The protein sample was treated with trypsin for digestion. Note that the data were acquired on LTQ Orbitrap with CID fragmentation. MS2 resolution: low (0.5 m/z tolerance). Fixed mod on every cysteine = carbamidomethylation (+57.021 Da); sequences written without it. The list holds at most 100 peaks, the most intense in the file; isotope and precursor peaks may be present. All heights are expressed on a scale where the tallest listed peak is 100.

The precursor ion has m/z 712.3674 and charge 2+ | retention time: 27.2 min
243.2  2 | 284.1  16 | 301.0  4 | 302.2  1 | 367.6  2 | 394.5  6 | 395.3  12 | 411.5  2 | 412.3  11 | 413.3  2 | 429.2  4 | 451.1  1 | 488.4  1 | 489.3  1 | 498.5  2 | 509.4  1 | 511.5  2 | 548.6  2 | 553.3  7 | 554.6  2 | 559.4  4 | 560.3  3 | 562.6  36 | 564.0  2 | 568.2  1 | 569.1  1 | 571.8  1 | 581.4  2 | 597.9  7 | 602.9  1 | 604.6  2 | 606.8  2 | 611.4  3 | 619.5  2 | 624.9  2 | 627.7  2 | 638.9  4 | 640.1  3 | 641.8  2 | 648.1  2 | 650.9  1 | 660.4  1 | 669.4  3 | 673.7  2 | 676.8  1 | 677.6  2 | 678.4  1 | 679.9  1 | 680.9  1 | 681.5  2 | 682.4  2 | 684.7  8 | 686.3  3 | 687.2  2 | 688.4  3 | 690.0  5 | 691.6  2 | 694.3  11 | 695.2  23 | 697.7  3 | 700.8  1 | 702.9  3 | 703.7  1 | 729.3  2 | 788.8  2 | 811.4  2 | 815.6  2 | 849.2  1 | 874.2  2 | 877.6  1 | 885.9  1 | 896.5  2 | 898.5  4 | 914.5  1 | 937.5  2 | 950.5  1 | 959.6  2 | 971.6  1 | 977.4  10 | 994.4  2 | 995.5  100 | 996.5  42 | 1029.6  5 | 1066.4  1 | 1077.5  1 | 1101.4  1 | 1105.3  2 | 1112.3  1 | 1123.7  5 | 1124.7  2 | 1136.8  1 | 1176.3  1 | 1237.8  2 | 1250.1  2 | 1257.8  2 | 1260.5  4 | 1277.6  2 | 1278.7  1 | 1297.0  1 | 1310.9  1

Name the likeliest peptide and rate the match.
WNKPSSLTDTFK
Match confidence: 99%

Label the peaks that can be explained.
395.3  y3 +TFK
611.4  y5 +TD
811.4  y7 +SL
898.5  y8 +S
995.5  y9 +P
1123.7  y10 +K
562.6  y10++
619.5  y11++ +N
301.0  b2 +WN
429.2  b3 +K
1029.6  b9
977.4  y9-H2O
553.3  y10-H2O++
284.1  b2-NH3
412.3  b3-NH3
413.3  b3-NH3 isotope
996.5  y9 isotope
1124.7  y10 isotope

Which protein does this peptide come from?
Trans sialidase, putative (Tb05.29K2.440, Q57VW9), residues 207 to 218.

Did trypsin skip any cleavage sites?
No.

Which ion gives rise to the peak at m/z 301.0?
Peak at m/z 301.0, assigned b2: the first 2 residues (WN), charge 1+.

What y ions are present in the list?
y3, y5, y7, y8, y9, y10 and y11.